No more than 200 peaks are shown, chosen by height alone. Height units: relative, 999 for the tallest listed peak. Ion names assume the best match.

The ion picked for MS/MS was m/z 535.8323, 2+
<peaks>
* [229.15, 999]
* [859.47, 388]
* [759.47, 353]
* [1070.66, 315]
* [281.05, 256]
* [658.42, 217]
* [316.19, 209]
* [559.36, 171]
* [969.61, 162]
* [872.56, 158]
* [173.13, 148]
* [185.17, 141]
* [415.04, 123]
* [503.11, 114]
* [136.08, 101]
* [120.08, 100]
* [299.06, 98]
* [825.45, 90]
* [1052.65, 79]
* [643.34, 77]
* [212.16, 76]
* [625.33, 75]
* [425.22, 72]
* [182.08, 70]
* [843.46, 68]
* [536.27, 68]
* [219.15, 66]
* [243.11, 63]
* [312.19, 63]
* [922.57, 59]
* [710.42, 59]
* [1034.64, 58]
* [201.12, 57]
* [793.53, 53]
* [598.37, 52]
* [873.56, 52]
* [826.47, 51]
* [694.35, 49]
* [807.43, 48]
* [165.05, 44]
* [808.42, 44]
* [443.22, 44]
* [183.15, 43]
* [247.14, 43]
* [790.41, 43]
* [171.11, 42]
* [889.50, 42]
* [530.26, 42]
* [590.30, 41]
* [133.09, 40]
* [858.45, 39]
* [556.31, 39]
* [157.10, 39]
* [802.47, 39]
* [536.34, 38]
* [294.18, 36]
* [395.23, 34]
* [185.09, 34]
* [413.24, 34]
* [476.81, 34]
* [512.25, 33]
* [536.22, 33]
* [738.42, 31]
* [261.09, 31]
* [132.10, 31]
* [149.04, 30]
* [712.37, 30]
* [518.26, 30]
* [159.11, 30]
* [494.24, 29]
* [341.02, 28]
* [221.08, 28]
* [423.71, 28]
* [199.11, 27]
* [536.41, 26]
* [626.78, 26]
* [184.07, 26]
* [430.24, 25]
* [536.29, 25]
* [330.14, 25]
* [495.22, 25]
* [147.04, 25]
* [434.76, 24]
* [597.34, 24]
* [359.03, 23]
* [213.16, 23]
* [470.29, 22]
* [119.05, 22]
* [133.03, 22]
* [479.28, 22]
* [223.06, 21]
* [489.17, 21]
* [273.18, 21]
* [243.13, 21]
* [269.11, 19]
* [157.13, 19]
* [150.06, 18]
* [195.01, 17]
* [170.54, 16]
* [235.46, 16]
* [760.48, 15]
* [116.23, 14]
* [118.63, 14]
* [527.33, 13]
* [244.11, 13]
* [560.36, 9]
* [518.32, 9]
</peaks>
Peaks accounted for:
* 132.10 = y1
* 559.36 = y5
* 658.42 = y6
* 759.47 = y7
* 872.56 = y8
* 969.61 = y9
* 199.11 = b2
* 312.19 = b3
* 413.24 = b4
* 434.76 = b8++
* 470.29 = b9++
* 294.18 = b3-H2O
* 395.23 = b4-H2O
* 171.11 = a2
* 1070.66 = precursor
* 560.36 = y5 isotope
* 760.48 = y7 isotope
* 873.56 = y8 isotope
Interpretation: TPLTVSLRAL [99%]
Chemical formula: C48H87N13O14
Mass error: +0.5 ppm
Backbone bonds with an ion: 7 of 9
From protein: Antigen peptide transporter 2 (TAP2, Q03519)
Organism: Homo sapiens
Measured neutral mass: 1069.650 Da

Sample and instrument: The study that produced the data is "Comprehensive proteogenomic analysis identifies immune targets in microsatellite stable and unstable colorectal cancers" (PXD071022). This one is from Homo sapiens. Recorded for this sample: material: primary tumor tissue (colon); clinical group: colorectal adenocarcinoma; extract: HLA class I peptides (W6/32 immunoprecipitation). Proteolytic digestion was not part of the sample preparation. Measurements were performed with Orbitrap Ascend as the instrument.